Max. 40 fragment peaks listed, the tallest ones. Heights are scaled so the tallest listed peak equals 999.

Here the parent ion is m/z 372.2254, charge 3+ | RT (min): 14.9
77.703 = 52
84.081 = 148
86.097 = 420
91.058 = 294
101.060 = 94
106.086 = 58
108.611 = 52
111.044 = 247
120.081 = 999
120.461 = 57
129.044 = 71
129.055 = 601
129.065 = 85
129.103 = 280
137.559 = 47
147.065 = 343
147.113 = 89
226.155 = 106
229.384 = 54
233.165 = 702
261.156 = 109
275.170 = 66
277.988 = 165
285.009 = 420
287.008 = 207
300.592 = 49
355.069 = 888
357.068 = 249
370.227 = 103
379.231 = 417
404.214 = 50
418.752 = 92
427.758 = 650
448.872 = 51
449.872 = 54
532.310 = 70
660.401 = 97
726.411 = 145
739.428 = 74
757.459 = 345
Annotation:
84.081,Imm-K-NH3
86.097,Imm-L/I
120.081,Imm-F
129.065,AG internal
129.103,y_1-H2O
147.113,y_1
226.155,PK internal
233.165,a_2
261.156,b_2
275.170,y_3
370.227,y_7-H2O++
379.231,y_7++
404.214,y_4
418.752,y_8-H2O++
427.758,y_8++
532.310,y_5
660.401,y_6
757.459,y_7
Matches:
  FLPPKKEAGK - 99%
Mods: none
Monoisotopic mass: 1113.6546 Da
Precursor mass error: -0.2 ppm
Backbone bonds with an ion: 7 of 9
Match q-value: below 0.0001
Protein match: Electron transfer flavoprotein subunit beta (BATR1942_12025, A0ABM5LZL8)
Order not shown by the fragments: F1-L2, A8-G9

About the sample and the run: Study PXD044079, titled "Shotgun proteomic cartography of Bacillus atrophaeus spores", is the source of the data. Organism(s): Bacillus atrophaeus ATCC 9372. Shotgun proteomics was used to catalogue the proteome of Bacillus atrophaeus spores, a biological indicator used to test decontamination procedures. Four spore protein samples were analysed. Conditions of this sample: strain: ATCC 9372; material: spores; extract: SDS-PAGE single band, trypsin digest. Digest: trypsin. Note that the instrument was Q Exactive HF.